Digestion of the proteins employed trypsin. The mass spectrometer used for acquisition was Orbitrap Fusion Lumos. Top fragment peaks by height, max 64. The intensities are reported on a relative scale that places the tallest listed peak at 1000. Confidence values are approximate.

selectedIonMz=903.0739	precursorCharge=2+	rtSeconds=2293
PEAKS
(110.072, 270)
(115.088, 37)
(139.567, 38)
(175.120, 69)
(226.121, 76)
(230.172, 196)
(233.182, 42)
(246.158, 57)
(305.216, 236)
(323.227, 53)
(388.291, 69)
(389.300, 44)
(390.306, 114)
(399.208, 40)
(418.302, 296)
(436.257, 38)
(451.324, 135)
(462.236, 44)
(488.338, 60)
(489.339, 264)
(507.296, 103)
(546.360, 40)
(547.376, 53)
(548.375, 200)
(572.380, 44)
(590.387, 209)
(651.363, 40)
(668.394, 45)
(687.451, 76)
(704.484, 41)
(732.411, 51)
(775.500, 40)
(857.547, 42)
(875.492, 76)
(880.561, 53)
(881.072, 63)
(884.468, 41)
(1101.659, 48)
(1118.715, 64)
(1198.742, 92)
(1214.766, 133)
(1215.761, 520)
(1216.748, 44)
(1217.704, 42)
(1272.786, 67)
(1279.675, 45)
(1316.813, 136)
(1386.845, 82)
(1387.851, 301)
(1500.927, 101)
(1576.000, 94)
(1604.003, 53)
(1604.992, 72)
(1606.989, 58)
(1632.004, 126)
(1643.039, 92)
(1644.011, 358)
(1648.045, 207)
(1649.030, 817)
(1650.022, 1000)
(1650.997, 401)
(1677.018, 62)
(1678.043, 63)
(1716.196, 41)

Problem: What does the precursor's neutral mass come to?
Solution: Neutral mass: 1804.133 Da; formula: (m/z − 1.00728) × 2.

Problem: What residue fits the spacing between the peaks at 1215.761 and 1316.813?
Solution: Peak-to-peak difference 101.052; matches threonine (T), residue mass 101.048.

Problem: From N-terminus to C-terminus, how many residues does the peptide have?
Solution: Peptide length = 11 residues.

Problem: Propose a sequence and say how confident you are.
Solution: {"(+304.21)-LATPGLMIRPK(+304.21)": "99%"}

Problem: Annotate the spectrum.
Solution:
y1: 451.324
y2: 548.375
y3: 704.484
y7: 1118.715
y8: 1215.761
y9: 1316.813
y10: 1387.851
b1: 418.302
b2: 489.339
b3: 590.387
b6: 857.547
y3-NH3: 687.451
y8-NH3: 1198.742
b3-H2O: 572.380
a1: 390.306
internal PGLM: 399.208
internal PGLMIR: 668.394
intact tag: 305.216

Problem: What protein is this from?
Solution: Sodium/potassium-transporting ATPase subunit beta-2 (Atp1b2, P14231), residues 77 to 87.

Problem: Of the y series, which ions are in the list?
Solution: y1, y2, y3, y7, y8, y9 and y10.